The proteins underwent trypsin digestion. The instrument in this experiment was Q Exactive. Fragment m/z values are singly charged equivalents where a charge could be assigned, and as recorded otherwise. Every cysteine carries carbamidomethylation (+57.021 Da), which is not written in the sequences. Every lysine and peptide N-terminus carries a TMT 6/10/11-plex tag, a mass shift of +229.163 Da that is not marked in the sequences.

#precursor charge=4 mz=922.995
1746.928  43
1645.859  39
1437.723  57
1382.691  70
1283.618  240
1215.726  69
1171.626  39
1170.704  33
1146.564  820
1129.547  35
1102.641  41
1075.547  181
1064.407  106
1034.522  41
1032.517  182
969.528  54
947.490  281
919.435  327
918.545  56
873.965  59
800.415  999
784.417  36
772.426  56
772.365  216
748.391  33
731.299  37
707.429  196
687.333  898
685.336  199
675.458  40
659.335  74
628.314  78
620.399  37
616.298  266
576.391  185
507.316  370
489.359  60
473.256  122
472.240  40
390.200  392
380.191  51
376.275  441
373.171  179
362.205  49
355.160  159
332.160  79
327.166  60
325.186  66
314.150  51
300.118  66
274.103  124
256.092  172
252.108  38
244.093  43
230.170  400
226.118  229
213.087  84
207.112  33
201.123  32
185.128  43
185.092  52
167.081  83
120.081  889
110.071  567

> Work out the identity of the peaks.
376.275: y1 | 489.359: y2 | 576.391: y3 | 675.458: y4 | 918.545: y6 | 473.256: b2 | 685.336: b4 | 772.365: b5 | 919.435: b6 | 1032.517: b7 | 1146.564: b8 | 1283.618: b9 | 1382.691: b10 | 748.391: b11++ | 507.316: y7-H2O++ | 167.081: internal-SP-H2O | 185.092: internal-SP | 185.128: internal-LA | 201.123: internal-SL | 213.087: internal-PD | 244.093: internal-NE | 252.108: internal-NH | 300.118: internal-PDS | 380.191: internal-IEH | 110.071: Imm-H | 120.081: Imm-F | 230.170: whole tag

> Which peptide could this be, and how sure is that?
#1 ENPDSFLNHVLALTAQSPDIEHLNEVSLK, very high, 99%

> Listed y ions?
y1, y2, y3, y4 and y6.

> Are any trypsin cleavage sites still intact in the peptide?
No missed cleavages.